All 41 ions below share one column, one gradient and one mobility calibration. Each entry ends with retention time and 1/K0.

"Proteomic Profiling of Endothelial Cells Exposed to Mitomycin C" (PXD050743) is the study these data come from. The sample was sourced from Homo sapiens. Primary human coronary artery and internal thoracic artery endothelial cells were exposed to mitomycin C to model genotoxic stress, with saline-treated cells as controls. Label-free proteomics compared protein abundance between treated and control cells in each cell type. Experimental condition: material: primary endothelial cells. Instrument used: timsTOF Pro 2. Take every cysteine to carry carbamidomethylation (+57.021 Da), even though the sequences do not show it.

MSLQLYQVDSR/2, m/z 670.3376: 34.5 min, 1/K0 0.955
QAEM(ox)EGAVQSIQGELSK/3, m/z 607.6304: 27.3 min, 1/K0 0.906
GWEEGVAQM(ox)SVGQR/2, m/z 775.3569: 19.5 min, 1/K0 0.994
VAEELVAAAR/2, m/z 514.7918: 19.2 min, 1/K0 0.848
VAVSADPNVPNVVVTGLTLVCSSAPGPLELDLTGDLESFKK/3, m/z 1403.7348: 63.0 min, 1/K0 1.267
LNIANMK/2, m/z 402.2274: 18.8 min, 1/K0 0.750
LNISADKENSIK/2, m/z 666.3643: 13.8 min, 1/K0 0.974
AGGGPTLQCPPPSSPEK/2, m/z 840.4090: 15.3 min, 1/K0 1.049
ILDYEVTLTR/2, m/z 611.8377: 35.6 min, 1/K0 0.921
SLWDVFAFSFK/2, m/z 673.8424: 62.8 min, 1/K0 0.964
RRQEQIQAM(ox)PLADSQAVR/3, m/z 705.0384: 15.0 min, 1/K0 0.877
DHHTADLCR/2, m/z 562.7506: 6.3 min, 1/K0 0.868
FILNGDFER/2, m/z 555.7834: 36.3 min, 1/K0 0.884
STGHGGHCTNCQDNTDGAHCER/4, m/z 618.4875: 5.1 min, 1/K0 0.845
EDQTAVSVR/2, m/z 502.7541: 9.4 min, 1/K0 0.848
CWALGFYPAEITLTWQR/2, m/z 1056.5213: 61.9 min, 1/K0 1.211
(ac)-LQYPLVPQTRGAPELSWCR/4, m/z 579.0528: 32.6 min, 1/K0 0.877
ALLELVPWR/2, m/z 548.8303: 56.0 min, 1/K0 0.881
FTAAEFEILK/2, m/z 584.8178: 43.0 min, 1/K0 0.922
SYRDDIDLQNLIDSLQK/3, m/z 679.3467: 56.2 min, 1/K0 0.867
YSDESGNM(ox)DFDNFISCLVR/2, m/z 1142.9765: 58.2 min, 1/K0 1.207
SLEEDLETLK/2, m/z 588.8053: 34.6 min, 1/K0 0.917
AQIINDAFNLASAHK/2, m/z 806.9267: 37.5 min, 1/K0 1.093
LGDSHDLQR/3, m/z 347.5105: 7.8 min, 1/K0 0.706
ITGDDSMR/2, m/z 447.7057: 7.6 min, 1/K0 0.790
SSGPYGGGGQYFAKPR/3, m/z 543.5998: 16.5 min, 1/K0 0.880
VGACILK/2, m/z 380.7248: 16.4 min, 1/K0 0.730
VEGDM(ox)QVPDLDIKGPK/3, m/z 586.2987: 26.1 min, 1/K0 0.857
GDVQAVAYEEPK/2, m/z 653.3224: 16.0 min, 1/K0 1.007
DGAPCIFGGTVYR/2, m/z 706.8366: 37.2 min, 1/K0 0.998
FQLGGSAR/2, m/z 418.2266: 15.1 min, 1/K0 0.780
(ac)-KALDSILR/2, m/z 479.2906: 22.9 min, 1/K0 0.835
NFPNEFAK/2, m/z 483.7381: 21.3 min, 1/K0 0.836
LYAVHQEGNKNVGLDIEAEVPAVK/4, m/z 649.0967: 37.5 min, 1/K0 0.907
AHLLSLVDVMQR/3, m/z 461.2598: 46.0 min, 1/K0 0.778
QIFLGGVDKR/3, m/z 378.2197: 21.3 min, 1/K0 0.739
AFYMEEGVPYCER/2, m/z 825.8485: 33.0 min, 1/K0 1.065
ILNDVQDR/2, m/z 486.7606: 11.8 min, 1/K0 0.846
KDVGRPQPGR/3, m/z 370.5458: 5.6 min, 1/K0 0.744
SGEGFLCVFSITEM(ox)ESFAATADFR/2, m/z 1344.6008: 62.2 min, 1/K0 1.354
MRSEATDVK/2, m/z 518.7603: 6.2 min, 1/K0 0.860